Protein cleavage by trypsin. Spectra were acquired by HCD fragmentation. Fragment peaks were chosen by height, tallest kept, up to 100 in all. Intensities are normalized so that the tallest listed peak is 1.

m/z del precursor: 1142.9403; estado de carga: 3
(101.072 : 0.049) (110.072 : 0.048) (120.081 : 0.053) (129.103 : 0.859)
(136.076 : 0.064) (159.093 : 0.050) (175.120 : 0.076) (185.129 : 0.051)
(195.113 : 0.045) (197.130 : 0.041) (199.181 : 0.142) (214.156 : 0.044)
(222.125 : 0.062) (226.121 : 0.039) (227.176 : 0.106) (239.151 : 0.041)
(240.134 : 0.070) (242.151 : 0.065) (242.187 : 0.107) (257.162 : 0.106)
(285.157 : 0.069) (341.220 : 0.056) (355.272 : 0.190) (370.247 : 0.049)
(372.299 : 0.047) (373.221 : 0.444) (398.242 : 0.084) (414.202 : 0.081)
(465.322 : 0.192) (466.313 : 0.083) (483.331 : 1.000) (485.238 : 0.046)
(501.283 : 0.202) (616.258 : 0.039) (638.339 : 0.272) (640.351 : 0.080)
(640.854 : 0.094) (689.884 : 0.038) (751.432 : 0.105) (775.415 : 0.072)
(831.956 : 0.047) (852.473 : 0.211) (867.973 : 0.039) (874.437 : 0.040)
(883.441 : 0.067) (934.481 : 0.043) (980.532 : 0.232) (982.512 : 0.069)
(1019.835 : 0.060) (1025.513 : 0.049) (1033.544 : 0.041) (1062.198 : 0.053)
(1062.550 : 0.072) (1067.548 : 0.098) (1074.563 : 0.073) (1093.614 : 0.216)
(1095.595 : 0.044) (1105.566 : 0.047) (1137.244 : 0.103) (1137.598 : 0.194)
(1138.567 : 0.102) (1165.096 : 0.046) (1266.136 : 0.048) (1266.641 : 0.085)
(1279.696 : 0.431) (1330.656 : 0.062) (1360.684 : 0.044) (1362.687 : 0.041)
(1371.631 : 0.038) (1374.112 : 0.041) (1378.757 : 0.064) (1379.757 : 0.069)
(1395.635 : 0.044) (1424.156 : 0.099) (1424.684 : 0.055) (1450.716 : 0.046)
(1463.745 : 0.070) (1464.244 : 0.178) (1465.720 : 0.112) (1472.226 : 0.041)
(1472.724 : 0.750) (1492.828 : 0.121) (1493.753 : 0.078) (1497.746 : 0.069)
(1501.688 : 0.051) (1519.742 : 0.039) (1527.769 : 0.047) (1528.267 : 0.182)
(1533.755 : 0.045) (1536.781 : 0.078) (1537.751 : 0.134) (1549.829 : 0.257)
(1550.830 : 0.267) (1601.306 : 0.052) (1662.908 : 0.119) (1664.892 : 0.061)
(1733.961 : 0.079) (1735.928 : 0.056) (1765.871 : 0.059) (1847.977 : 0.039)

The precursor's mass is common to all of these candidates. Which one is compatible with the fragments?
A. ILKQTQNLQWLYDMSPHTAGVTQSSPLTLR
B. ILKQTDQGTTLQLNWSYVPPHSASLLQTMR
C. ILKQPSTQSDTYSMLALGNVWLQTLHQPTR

Answer: C
Counting the matched b and y ions gives 6 for A, 6 for B and 29 for C.

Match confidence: 99%
Peak assignments:
175.120 → y1
373.221 → y3
501.283 → y4
638.339 → y5
751.432 → y6
852.473 → y7
980.532 → y8
1093.614 → y9
1279.696 → y10
640.351 → y10²⁺
1378.757 → y11
689.884 → y11²⁺
1492.828 → y12
1549.829 → y13
775.415 → y13²⁺
1662.908 → y14
831.956 → y14²⁺
1733.961 → y15
1165.096 → y20²⁺
1266.136 → y22²⁺
1472.724 → y26²⁺
1536.781 → y27²⁺
1067.548 → y28³⁺
227.176 → b2
355.272 → b3
483.331 → b4
1362.687 → b12
1074.563 → b20²⁺
1463.745 → b26²⁺
1527.769 → b27²⁺
1105.566 → y19-H2O²⁺
1464.244 → y26-NH3²⁺
1528.267 → y27-NH3²⁺
465.322 → b4-H2O
874.437 → b16-NH3²⁺
199.181 → a2
1137.244 → prec-NH3³⁺
185.129 → int. LA
214.156 → int. LQ-CO
226.121 → int. QP
242.151 → int. LQ
242.187 → int. LK
257.162 → int. KQ
285.157 → int. LGN
370.247 → int. LKQ
414.202 → int. QPST
616.258 → int. PSTQSD
101.072 → imm Q
110.072 → imm H
136.076 → imm Y
159.093 → imm W
640.854 → y10²⁺ isotope
1266.641 → y22²⁺ isotope
1379.757 → y11 isotope
1550.830 → y13 isotope